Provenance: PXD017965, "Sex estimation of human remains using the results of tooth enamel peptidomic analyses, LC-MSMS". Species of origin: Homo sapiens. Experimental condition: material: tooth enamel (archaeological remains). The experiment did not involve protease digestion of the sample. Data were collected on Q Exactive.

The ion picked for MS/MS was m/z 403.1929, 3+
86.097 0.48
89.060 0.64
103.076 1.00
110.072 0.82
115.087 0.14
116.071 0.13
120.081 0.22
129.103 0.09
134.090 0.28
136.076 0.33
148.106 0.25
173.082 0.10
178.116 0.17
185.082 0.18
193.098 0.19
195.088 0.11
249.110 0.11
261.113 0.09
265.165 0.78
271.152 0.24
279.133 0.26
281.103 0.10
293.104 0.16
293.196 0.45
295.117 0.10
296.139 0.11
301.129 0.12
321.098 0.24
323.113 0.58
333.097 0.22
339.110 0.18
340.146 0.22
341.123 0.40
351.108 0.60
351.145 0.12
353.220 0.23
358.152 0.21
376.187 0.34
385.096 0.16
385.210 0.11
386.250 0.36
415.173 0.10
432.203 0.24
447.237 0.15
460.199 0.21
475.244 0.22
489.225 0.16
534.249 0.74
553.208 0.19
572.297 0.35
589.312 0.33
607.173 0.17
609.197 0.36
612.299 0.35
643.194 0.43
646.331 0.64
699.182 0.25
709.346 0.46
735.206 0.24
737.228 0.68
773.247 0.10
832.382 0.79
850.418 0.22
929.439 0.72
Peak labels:
ion	m/z
imm H	110.072
b8+	832.382
b9+	929.439
y6+	646.331
y3+	376.187
y5+	589.312
imm Y	136.076
y2+	279.133
internal GGR	271.152
y8+	850.418
imm F	120.081
b3-H2O+	340.146
b3+	358.152
a2+	193.098
b6-H2O++	301.129
b4+	415.173
Leading candidate: GYHGFGGRPPY
Confidence: 99%
Close rivals: none close
Modifications: none; Chemical formula: C57H74N16O14; Backbone bonds with an ion: 6 of 10; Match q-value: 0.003; Protein match: Enamelin (ENAM, Q9NRM1)